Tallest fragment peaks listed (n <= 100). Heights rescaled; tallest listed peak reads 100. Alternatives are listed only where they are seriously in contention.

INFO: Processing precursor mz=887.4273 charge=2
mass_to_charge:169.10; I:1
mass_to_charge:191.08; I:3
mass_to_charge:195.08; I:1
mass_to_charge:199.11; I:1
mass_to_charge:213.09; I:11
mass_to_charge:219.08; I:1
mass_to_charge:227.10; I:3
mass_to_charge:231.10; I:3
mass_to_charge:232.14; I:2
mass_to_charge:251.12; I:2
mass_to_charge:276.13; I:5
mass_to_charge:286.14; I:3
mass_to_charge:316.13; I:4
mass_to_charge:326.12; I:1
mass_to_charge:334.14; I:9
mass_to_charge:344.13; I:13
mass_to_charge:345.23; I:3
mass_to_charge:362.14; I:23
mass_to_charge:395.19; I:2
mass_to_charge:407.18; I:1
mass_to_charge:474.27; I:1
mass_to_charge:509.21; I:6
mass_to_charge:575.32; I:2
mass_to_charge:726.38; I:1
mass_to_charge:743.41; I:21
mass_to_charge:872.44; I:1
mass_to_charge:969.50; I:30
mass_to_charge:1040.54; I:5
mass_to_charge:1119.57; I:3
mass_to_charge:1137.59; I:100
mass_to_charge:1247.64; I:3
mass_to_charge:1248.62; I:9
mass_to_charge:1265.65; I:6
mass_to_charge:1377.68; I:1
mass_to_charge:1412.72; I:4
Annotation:
232.14	y2 +GR
345.23	y3 +L
474.27	y4 +E
575.32	y5 +T
743.41	y7 +PA
872.44	y8 +E
969.50	y9 +P
1040.54	y10 +A
1137.59	y11 +P
1265.65	y12 +Q
1412.72	y13 +F
231.10	b2 +[+42.0106]-TS
362.14	b3 +M
509.21	b4 +F
726.38	y7-NH3
1247.64	y12-H2O
1248.62	y12-NH3
213.09	b2-H2O
344.13	b3-H2O
334.14	a3
169.10	internal PA
191.08	internal SM-CO
199.11	internal PE-CO
219.08	internal SM
227.10	internal PE
276.13	internal FQ
395.19	internal PAPE
407.18	internal MFQ
Top candidate: [+42.0106]-TSMFQPAPEPATELGR
Certainty: 99%
Modifications: acetylation on the N-terminus; Elemental formula: C77H120N20O26S; Explained intensity: 95%; Cleavages seen: 12 of 15; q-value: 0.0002; Protein: Aldo-keto reductase ausK (BJF96_g7746, A0A2J8ES32); Precursor neutral mass: 1772.840 Da; Residues whose order the peaks leave open: T1-S2, P10-A11, G15-R16

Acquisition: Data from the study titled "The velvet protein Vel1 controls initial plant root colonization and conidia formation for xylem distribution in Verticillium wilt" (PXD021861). Source organism: Verticillium dahliae JR2. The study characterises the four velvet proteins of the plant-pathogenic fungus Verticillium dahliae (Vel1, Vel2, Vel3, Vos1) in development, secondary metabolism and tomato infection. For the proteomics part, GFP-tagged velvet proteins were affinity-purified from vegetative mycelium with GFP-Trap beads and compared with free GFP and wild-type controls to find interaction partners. Conditions of this sample: strain: JR2; material: mycelium; medium: potato dextrose medium; time: 72 h growth; extract: GFP-Trap affinity pull-down. Protease: trypsin. Spectra were acquired on Q Exactive HF. Multiply charged fragments may be listed at their singly charged m/z, since the data were charge-deconvoluted.